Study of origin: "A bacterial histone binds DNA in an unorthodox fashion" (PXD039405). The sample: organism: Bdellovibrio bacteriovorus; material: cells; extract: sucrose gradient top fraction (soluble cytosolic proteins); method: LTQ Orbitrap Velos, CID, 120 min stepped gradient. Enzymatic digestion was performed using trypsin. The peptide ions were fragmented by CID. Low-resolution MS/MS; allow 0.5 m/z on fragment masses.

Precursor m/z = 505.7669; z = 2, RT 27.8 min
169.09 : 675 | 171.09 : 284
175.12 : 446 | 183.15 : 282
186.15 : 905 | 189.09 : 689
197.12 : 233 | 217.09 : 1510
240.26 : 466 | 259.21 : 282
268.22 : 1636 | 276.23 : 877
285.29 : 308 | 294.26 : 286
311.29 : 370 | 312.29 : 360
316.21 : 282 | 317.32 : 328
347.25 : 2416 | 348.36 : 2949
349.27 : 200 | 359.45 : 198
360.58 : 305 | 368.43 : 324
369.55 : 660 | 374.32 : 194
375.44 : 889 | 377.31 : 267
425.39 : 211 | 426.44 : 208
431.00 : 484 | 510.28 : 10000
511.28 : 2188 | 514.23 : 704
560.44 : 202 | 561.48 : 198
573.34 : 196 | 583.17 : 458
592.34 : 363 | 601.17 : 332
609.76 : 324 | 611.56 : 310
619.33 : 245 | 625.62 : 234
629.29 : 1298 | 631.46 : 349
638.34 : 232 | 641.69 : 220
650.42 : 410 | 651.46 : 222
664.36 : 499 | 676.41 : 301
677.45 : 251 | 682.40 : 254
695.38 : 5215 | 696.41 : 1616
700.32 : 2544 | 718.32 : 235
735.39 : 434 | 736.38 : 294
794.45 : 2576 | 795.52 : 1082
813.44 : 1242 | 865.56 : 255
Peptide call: SEVK[Carbamidomethyl]YATR
Confidence: good
Formula: C43H71N13O15
Calculated monoisotopic mass: 1009.5193 Da
Intensity explained: 61%
Backbone bonds with an ion: 6 of 7
Protein match: Uncharacterized protein (Bd2058, Q6MLF3)
Residues: 321-328
Measured neutral mass: 1009.519 Da
Order not shown by the fragments: S1-E2
Fragment annotation: y1 at 175.12; a2 at 189.09; b2 at 217.09; y2-17 at 259.21; y2 at 276.23; b3 at 316.21; y3 at 347.25; y5^2 at 348.36; y4 at 510.28; y4 M+1 at 511.28; b5 at 664.36; y5 at 695.38; y5 M+1 at 696.41; b6-17 at 718.32; b6 at 735.39; y6 at 794.45; y6 M+1 at 795.52